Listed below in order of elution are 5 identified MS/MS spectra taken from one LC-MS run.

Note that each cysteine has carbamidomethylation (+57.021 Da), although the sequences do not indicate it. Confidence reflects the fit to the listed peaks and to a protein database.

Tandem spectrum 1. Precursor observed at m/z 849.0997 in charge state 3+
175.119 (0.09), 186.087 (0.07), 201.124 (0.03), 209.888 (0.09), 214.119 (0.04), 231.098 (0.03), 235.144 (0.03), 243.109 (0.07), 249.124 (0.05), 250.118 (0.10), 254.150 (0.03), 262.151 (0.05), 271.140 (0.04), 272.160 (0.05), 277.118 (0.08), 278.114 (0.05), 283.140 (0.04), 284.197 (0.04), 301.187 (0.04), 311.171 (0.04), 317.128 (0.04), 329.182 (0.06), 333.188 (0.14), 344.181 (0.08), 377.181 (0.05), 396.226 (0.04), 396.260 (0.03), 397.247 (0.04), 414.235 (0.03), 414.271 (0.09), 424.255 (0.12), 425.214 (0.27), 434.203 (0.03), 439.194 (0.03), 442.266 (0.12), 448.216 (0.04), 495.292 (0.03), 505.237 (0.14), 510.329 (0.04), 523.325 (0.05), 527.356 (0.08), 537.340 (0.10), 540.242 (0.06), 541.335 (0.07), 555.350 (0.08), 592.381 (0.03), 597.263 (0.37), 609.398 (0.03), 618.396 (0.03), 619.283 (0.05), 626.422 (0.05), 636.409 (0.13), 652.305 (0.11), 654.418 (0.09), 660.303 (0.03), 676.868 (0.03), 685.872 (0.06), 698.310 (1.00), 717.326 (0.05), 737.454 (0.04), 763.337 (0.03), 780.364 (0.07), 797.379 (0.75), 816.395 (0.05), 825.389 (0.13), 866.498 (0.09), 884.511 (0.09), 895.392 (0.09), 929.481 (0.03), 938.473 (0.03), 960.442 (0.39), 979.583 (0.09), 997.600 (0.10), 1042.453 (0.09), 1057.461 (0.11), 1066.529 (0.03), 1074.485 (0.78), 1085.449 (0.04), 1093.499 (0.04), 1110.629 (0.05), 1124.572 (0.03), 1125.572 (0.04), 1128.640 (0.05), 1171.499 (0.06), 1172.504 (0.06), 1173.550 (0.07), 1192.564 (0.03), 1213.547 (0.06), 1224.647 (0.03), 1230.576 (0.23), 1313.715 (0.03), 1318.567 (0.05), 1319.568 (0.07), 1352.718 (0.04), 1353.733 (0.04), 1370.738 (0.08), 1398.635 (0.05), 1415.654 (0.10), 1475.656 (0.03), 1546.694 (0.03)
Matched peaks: y1 at 175.119 | y2 at 262.151 | y3 at 425.214 | y4 at 540.242 | y5 at 597.263 | y6 at 698.310 | y7 at 797.379 | y8 at 960.442 | y9 at 1074.485 | y10 at 1173.550 | y11 at 1230.576 | y13 at 1415.654 | y14 at 1546.694 | b3 at 272.160 | b4 at 329.182 | b5 at 442.266 | b6 at 555.350 | b7 at 654.418 | b9 at 884.511 | b10 at 997.600 | b11 at 1128.640 | b13 at 1313.715 | b14 at 1370.738 | y9-NH3 at 1057.461 | y11-NH3 at 1213.547 | y13-NH3 at 1398.635 | b3-H2O at 254.150 | b4-H2O at 311.171 | b5-H2O at 424.255 | b6-H2O at 537.340 | b7-H2O at 636.409 | b8-H2O at 737.454 | b9-H2O at 866.498 | b10-H2O at 979.583 | b11-H2O at 1110.629 | b14-H2O at 1352.718 | a4 at 301.187 | a5 at 414.271 | a6 at 527.356 | a7 at 626.422 | GQ internal at 186.087 | VT internal at 201.124 | VN internal at 214.119 | TE internal at 231.098 | GQG internal at 243.109 | NY-CO internal at 250.118 | GVN internal at 271.140 | NY internal at 278.114 | GLL internal at 284.197 | MGQ internal at 317.128 | TEL internal at 344.181 | VNY internal at 377.181 | GVNY internal at 434.203 | b14-H2O isotope at 1353.733
Possible identities:
1. LGTGLLVTELMGQGVNYVTGDYSR with an M+2 precursor | very strong
Cleavages seen: 19 of 23; Protein: Metalloprotease PmbA (pmbA, Q0K887); Protein positions: 372-395

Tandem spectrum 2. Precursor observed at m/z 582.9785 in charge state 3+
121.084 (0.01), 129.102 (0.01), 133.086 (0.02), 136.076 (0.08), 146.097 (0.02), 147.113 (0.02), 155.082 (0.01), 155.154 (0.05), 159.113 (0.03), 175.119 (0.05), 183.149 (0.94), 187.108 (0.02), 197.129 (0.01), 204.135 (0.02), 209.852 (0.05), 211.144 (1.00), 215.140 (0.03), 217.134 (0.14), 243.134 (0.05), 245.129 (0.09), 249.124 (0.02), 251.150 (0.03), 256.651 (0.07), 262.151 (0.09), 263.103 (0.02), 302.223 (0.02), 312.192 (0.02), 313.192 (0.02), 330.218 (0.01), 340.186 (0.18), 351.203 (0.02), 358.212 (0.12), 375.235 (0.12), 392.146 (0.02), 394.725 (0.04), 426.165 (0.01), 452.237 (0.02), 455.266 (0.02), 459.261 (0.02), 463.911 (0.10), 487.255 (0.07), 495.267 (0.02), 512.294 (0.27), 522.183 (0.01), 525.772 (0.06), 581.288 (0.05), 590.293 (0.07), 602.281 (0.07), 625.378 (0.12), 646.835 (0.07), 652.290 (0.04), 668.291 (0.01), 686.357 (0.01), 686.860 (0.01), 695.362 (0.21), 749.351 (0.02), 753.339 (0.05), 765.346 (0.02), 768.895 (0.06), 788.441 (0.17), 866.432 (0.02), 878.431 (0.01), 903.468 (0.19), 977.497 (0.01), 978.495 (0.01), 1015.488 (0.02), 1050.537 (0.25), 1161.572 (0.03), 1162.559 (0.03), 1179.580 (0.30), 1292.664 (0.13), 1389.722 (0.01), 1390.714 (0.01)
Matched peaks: y1 at 175.119 | y2 at 262.151 | y3 at 375.235 | y4 at 512.294 | y4++ at 256.651 | y5 at 625.378 | y5++ at 313.192 | y6 at 788.441 | y6++ at 394.725 | y7 at 903.468 | y7++ at 452.237 | y8 at 1050.537 | y8++ at 525.772 | y9 at 1179.580 | y9++ at 590.293 | y10 at 1292.664 | y10++ at 646.835 | y11 at 1389.722 | y11++ at 695.362 | y11+++ at 463.911 | y12++ at 768.895 | b2 at 211.144 | b3 at 358.212 | b4 at 455.266 | y4-NH3 at 495.267 | y9-H2O at 1161.572 | y9-NH3 at 1162.559 | y9-H2O++ at 581.288 | y11-H2O++ at 686.357 | a2 at 183.149 | a3 at 330.218 | LE-CO internal at 215.140 | FP-CO internal at 217.134 | LE internal at 243.134 | FP internal at 245.129 | IH internal at 251.150 | FD internal at 263.103 | PLE internal at 340.186 | EFD internal at 392.146 | FDY internal at 426.165 | FPLE internal at 487.255 | PLEFD internal at 602.281 | PLEFDY internal at 765.346 | immonium Y at 136.076 | y11-H2O++ isotope at 686.860 | y11 isotope at 1390.714
Possible identities:
1. [Delta:H(2)C(2)]-LAFPLEFDYIHLSR | strong
Cleavages seen: 12 of 13; Protein: Hypoxanthine-guanine phosphoribosyltransferase (hprT, Q0K6Q4); Protein positions: 63-76

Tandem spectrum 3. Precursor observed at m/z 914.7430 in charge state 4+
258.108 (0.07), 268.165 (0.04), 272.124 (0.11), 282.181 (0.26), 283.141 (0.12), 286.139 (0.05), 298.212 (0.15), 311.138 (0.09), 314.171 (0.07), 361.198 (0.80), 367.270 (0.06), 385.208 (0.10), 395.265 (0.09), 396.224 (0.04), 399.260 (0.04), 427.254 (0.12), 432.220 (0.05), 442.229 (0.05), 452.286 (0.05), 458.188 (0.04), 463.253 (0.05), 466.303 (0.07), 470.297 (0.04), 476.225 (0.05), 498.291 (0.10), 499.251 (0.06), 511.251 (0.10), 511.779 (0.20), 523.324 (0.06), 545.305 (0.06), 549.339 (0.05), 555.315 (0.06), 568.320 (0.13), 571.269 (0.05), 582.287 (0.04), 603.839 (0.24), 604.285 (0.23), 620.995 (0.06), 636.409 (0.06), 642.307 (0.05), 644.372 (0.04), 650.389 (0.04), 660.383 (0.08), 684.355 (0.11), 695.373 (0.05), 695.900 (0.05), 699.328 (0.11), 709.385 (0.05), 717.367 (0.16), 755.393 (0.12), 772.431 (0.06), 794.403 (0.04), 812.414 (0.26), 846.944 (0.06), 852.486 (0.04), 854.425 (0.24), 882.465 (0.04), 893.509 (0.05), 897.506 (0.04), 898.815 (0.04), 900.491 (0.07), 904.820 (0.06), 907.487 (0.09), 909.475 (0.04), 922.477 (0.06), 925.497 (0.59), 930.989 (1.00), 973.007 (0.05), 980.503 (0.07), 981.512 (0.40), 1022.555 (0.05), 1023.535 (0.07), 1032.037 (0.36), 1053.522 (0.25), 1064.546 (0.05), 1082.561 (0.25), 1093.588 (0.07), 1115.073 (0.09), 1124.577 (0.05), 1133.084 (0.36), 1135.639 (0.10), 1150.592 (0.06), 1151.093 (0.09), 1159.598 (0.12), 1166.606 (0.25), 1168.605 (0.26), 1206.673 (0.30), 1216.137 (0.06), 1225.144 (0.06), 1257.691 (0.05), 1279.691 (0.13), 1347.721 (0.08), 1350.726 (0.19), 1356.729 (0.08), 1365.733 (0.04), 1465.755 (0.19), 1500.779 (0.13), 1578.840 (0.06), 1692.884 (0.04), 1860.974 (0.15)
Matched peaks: y2 at 361.198 | y3 at 476.225 | y5 at 604.285 | y6 at 717.367 | y7 at 854.425 | y9 at 1053.522 | y10 at 1166.606 | y11 at 1279.691 | y12 at 1350.726 | y13 at 1465.755 | y14 at 1578.840 | y15 at 1692.884 | y15++ at 846.944 | y16++ at 882.465 | y17 at 1860.974 | y17++ at 930.989 | y17+++ at 620.995 | y18++ at 981.512 | y19++ at 1032.037 | y20++ at 1082.561 | y21++ at 1133.084 | y22++ at 1168.605 | y23++ at 1225.144 | y26++ at 1365.733 | b3 at 298.212 | b4 at 427.254 | b5 at 498.291 | b6 at 555.315 | b7 at 684.355 | b8 at 755.393 | b9 at 812.414 | b10 at 925.497 | b11 at 1022.555 | b12 at 1135.639 | b13 at 1206.673 | y17-NH3++ at 922.477 | y18-NH3++ at 973.007 | y21-NH3++ at 1124.577 | y22-H2O++ at 1159.598 | y23-H2O++ at 1216.137 | y26-H2O++ at 1356.729 | b9-H2O at 794.403 | b10-H2O at 907.487 | a4 at 399.260 | a5 at 470.297 | a10 at 897.506 | EAG internal at 258.108 | GLP internal at 268.165 | AEA internal at 272.124 | PLA internal at 282.181 | PAN internal at 283.141 | IAE internal at 314.171 | IAEA internal at 385.208 | LPLA internal at 395.265 | PANL internal at 396.224 | PLAIA internal at 466.303 | PANLD internal at 511.251 | PANLDA internal at 582.287
Possible identities:
1. LIAEAGEAGLPLAIATTTTPANLDALLQAHLGADWR with an M+1 precursor | very strong
Cleavages seen: 30 of 35; Protein: Protein CbbY, plasmid (cbbYP, Q04541); Protein positions: 104-139

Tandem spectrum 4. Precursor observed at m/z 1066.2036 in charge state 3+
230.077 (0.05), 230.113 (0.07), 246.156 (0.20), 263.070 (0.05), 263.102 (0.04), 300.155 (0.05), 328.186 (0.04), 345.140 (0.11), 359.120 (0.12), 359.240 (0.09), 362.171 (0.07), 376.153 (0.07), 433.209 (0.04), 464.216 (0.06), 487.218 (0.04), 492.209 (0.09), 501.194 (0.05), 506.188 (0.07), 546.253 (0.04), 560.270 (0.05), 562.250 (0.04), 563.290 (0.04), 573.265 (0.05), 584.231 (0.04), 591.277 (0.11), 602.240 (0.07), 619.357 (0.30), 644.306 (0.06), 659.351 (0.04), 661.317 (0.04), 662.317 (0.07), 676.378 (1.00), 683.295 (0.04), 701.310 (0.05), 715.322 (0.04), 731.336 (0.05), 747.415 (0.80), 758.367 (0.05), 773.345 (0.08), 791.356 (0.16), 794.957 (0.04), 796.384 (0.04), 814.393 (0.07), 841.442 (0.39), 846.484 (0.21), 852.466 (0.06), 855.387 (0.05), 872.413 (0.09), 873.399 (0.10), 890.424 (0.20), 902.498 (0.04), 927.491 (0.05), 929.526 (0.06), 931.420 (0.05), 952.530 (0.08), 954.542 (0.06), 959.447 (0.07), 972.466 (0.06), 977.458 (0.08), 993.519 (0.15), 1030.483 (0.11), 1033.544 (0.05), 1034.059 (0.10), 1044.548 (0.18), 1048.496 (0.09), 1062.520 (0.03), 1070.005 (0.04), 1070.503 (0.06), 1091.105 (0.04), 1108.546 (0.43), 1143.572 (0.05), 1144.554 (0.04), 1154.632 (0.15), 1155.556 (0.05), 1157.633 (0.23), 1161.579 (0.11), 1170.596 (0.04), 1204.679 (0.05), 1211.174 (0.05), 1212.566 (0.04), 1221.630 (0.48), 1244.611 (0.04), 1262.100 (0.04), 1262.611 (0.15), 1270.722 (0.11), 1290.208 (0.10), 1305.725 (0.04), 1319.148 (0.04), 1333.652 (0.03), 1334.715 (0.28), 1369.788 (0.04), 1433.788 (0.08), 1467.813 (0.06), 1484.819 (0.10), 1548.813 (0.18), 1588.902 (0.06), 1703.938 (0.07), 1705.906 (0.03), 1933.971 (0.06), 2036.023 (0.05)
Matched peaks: y2 at 246.156 | y3 at 359.240 | y5 at 619.357 | y6 at 676.378 | y7 at 747.415 | y8 at 846.484 | y9 at 993.519 | y10 at 1108.546 | y11 at 1221.630 | y12 at 1334.715 | y13 at 1433.788 | y14 at 1548.813 | y19 at 1933.971 | b2 at 230.113 | b3 at 345.140 | b4 at 492.209 | b5 at 591.277 | b6 at 662.317 | b7 at 791.356 | b8 at 890.424 | b9 at 977.458 | b10 at 1048.496 | b11 at 1161.579 | y6-NH3 at 659.351 | y9-CH4SO at 929.526 | y10-CH4SO at 1044.548 | y11-CH4SO at 1157.633 | y12-CH4SO at 1270.722 | y13-CH4SO at 1369.788 | y14-CH4SO at 1484.819 | b5-H2O at 573.265 | b6-H2O at 644.306 | b7-H2O at 773.345 | b8-H2O at 872.413 | b8-NH3 at 873.399 | b9-H2O at 959.447 | b10-H2O at 1030.483 | b11-H2O at 1143.572 | b11-NH3 at 1144.554 | b12-H2O at 1244.611 | a4 at 464.216 | GGN[Deamidated] internal at 230.077 | DM[Oxidation] internal at 263.070 | DF internal at 263.102 | VAE internal at 300.155 | DVI internal at 328.186 | DFV internal at 362.171 | LDM[Oxidation] internal at 376.153 | DFVA internal at 433.209
Possible identities:
1. TQDFVAEVSALTGGN[Deamidated]GVDVILDM[Oxidation]VAGPYLAR with an M+1 precursor | strong
Cleavages seen: 23 of 30; Protein: NAD(P)H-quinone oxidoreductase (H16_A1046, Q0KCT3); Protein positions: 202-232

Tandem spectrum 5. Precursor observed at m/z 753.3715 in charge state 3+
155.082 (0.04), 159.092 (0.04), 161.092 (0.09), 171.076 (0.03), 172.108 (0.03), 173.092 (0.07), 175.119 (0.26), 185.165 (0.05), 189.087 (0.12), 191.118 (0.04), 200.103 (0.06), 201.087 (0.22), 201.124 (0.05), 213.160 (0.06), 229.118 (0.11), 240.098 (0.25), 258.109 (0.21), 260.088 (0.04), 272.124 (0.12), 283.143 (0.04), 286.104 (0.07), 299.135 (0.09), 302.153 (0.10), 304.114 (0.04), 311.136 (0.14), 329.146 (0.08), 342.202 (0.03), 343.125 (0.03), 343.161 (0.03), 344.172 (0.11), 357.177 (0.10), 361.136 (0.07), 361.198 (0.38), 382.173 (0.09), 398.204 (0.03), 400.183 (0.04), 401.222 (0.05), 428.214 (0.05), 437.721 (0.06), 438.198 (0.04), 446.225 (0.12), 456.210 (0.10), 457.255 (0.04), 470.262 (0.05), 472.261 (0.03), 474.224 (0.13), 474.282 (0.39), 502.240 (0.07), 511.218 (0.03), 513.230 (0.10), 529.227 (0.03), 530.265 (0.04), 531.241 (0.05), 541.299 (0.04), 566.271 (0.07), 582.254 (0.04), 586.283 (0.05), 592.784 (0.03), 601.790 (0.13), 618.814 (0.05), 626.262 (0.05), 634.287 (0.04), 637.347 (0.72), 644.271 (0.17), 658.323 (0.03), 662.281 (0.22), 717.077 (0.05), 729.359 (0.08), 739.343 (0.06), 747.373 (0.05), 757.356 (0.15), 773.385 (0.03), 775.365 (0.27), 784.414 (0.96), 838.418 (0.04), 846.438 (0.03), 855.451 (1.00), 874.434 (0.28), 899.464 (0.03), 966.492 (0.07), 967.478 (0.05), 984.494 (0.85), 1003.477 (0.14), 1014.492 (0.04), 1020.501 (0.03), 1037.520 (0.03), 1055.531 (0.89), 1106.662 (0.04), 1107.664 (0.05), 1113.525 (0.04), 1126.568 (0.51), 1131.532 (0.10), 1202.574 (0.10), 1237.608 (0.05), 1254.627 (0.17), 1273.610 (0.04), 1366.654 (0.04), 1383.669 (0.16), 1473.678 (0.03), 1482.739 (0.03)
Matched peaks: y1 at 175.119 | y2 at 361.198 | y3 at 474.282 | y4 at 637.347 | y5 at 784.414 | y6 at 855.451 | y7 at 984.494 | y8 at 1055.531 | y9 at 1126.568 | y10 at 1254.627 | y11 at 1383.669 | y12 at 1482.739 | b2 at 189.087 | b3 at 304.114 | b4 at 361.136 | b5 at 474.224 | b6 at 531.241 | b7 at 662.281 | b8 at 775.365 | b9 at 874.434 | b10 at 1003.477 | b11 at 1131.532 | b12 at 1202.574 | b13 at 1273.610 | b15 at 1473.678 | y2-NH3 at 344.172 | y3-NH3 at 457.255 | y6-NH3 at 838.418 | y7-H2O at 966.492 | y8-H2O at 1037.520 | y10-NH3 at 1237.608 | y10-H2O++ at 618.814 | y11-NH3 at 1366.654 | b2-H2O at 171.076 | b3-H2O at 286.104 | b4-H2O at 343.125 | b5-H2O at 456.210 | b6-H2O at 513.230 | b7-H2O at 644.271 | b8-H2O at 757.356 | b11-H2O at 1113.525 | a2 at 161.092 | a5 at 446.225 | a7 at 634.287 | a8 at 747.373 | a9 at 846.438 | QA-CO internal at 172.108 | AE-CO internal at 173.092 | LV-CO internal at 185.165 | QA internal at 200.103 | AE internal at 201.087 | VE-CO internal at 201.124 | LV internal at 213.160 | VE internal at 229.118 | EQ-H2O internal at 240.098 | EQ internal at 258.109 | SDG internal at 260.088 | AAE internal at 272.124 | LGM internal at 302.153 | EQA-H2O internal at 311.136 | EQA internal at 329.146 | LVE internal at 342.202 | DGLG internal at 343.161 | VEQ internal at 357.177 | AFY internal at 382.173 | EQAA internal at 400.183 | GMLV internal at 401.222 | VEQA internal at 428.214 | LVEQ internal at 470.262 | EAFY internal at 511.218 | immonium W at 159.092
Possible identities:
1. TSDGLGMLVEQAAEAFYIWR with an M+1 precursor | very strong
Cleavages seen: 18 of 19; Protein: Shikimate dehydrogenase (NADP(+)) (aroE, Q0K6Y5); Protein positions: 253-272

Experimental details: Source species: Cupriavidus necator H16. Protease for the digest: trypsin. Fragmentation was carried out by HCD, with Q Exactive HF as the instrument.